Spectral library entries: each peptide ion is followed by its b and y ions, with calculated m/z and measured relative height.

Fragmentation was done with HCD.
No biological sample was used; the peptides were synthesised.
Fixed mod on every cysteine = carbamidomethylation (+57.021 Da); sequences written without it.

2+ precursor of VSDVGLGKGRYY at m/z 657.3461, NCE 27
182.08 26 y1
187.11 17 b2
302.13 53 b3
401.20 12 b4
457.25 22 y8^2
458.22 13 b5
485.28 12 b10^2
506.78 71 y9^2
558.27 79 y4
564.30 37 y10^2
566.81 14 b11^2
607.81 57 y11^2
686.36 12 y5
743.38 88 y6
856.47 20 y7
913.49 100 y8
1012.56 16 y9
1127.58 14 y10
1214.62 9 y11

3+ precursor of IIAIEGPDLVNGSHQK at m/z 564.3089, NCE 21
227.18 22 b2
298.21 7 b3
411.30 2 b4
540.34 1 b5
547.78 2 y10^2
576.29 10 y11^2
640.82 15 y12^2
670.33 2 y6
697.36 14 y13^2
732.88 100 y14^2
789.42 7 y15^2

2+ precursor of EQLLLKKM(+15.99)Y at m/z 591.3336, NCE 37
182.08 100 y1
258.11 88 b2
329.12 27 y2
349.70 2 y5^2
371.19 30 b3
406.24 2 y6^2
457.21 56 y3
462.78 5 y7^2
484.28 7 b4
500.80 5 b8^2
585.31 47 y4
698.39 38 y5
811.47 20 y6
924.56 11 y7

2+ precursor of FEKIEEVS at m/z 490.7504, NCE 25
106.05 37 y1
205.12 16 y2
277.12 11 b2
334.16 1 y3
388.69 23 b6^2
405.21 4 b3
438.23 20 b7^2
518.30 5 b4
647.34 9 b5
704.38 20 y6
776.38 100 b6
833.43 7 y7
875.45 39 b7

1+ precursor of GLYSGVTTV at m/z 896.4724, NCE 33
118.09 5 y1
171.11 46 b2
219.13 82 y2
320.18 65 y3
334.18 100 b3
419.25 6 y4
421.21 54 b4
478.23 99 b5
563.30 13 y6
577.30 76 b6
678.35 30 b7
726.37 8 y7

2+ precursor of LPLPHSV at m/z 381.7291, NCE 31
118.09 3 y1
205.12 11 y2
211.14 28 b2
325.19 41 y6^2
342.18 36 y3
439.23 100 y4
552.31 17 y5
649.37 16 y6

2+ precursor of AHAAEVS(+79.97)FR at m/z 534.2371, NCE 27
175.12 4 y1
209.10 100 b2
280.14 34 b3
322.19 12 y2
351.18 8 b4
480.22 6 b5
489.19 1 y3
498.72 6 y8^2
579.29 2 b6
588.25 1 y4
717.30 1 y5
788.33 7 y6
859.37 21 y7

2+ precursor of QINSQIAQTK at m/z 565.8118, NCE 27
147.11 15 y1
242.15 17 b2
248.16 26 y2
376.22 12 y3
388.22 3 y7^2
443.22 8 b4
445.24 4 y8^2
447.26 57 y4
560.34 39 y5
688.40 18 y6
775.43 39 y7
889.47 100 y8
984.51 7 b9
1002.56 8 y9

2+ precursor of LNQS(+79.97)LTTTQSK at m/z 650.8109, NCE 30
147.11 16 y1
228.13 41 b2
234.14 32 y2
356.19 13 b3
362.20 15 y3
463.25 35 y4
537.25 28 y9^2
564.30 58 y5
594.27 28 y10^2
665.35 100 y6
778.43 38 y7
945.43 36 y8
1073.49 6 y9
1187.53 8 y10

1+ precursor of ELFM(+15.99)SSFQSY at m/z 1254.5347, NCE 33
182.08 21 y1
243.13 71 b2
390.20 100 b3
397.17 29 y3
537.24 81 b4
624.27 27 b5
711.30 23 b6

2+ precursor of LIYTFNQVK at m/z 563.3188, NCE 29
147.11 5 y1
227.18 25 b2
374.24 3 y3
390.24 3 b3
450.23 5 y7^2
488.28 7 y4
635.35 17 y5
736.40 32 y6
899.46 100 y7
1012.55 8 y8